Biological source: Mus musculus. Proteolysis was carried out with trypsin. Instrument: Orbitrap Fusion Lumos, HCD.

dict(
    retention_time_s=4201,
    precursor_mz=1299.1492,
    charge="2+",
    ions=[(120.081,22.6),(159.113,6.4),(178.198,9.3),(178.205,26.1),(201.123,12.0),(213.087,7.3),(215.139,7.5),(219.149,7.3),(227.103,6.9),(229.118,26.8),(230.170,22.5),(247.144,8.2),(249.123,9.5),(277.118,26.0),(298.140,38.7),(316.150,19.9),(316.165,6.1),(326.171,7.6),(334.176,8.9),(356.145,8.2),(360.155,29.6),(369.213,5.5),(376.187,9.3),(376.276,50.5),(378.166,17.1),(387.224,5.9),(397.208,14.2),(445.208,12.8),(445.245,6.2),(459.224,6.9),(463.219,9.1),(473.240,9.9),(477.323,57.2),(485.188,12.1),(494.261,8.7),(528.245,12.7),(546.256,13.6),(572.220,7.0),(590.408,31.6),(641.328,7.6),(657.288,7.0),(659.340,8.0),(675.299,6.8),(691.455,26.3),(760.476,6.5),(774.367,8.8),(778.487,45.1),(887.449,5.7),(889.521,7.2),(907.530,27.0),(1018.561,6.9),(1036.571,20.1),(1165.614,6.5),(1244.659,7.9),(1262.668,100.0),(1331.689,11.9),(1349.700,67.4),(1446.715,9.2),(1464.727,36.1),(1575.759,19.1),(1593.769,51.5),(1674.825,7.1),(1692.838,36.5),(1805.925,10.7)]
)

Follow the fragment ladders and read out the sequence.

The uncharged mass of the precursor at m/z 1299.1492 (2+) is 2596.284 Da.

For the y series, read from the C-terminus and start from water plus a proton (19.018):
y1 376.276: +357.258 = K(+229.16)
y2 477.323: +101.047 = T
y3 590.408: +113.085 = L/I
y4 691.455: +101.047 = T
y5 778.487: +87.032 = S
y6 907.530: +129.043 = E
y7 1036.571: +129.041 = E
y8 1165.614: +129.043 = E
y9 1262.668: +97.054 = P
y10 1349.700: +87.032 = S
y11 1464.727: +115.027 = D
y12 1593.769: +129.042 = E
y13 1692.838: +99.069 = V
y14 1805.925: +113.087 = L/I
Subtract the last y ion from the whole peptide (MH+): 791.37 = an unresolved gap

b series, N-terminal end first, starting from the mass of a proton (1.007):
b2 229.118: +228.111 = perhaps D + L/I, or E + V, or M + P (order unknown)
b3 316.150: +87.032 = S

b 316.150 plus y 1805.925 differs from the neutral mass plus two protons by 476.22 = an unresolved gap

Combined: <gap 228.111>S<gap 476.22>LVEDSPEEESTLTK[TMT6plex]. These steps give only the mass of each gap. L stands for leucine or isoleucine, which have the same mass.

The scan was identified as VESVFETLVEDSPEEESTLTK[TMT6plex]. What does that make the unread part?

VE accounts for the 228.111 gap (calc. 228.111).
VFET accounts for the 476.22 gap (calc. 476.227).
Whole peptide: calculated 2596.285 Da, measured 2596.284.

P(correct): 0.99
Marked peaks:
376.276 y1
477.323 y2
590.408 y3
691.455 y4
778.487 y5
907.530 y6
1036.571 y7
1165.614 y8
1262.668 y9
1349.700 y10
1464.727 y11
1593.769 y12
1692.838 y13
1805.925 y14
229.118 b2
316.150 b3
760.476 y5-H2O
889.521 y6-H2O
1018.561 y7-H2O
1244.659 y9-H2O
1331.689 y10-H2O
1446.715 y11-H2O
1575.759 y12-H2O
1674.825 y13-H2O
298.140 b3-H2O
397.208 b4-H2O
774.367 b7-H2O
887.449 b8-H2O
201.123 a2
215.139 internal TL
219.149 internal VF-CO
227.103 internal PE
247.144 internal VF
249.123 internal FE-CO
277.118 internal FE
316.165 internal SVF-H2O
334.176 internal SVF
356.145 internal PEE
360.155 internal FET-H2O
376.187 internal VFE
378.166 internal FET
463.219 internal ESVF
485.188 internal PEEE
572.220 internal PEEES
120.081 imm. F
230.170 intact tag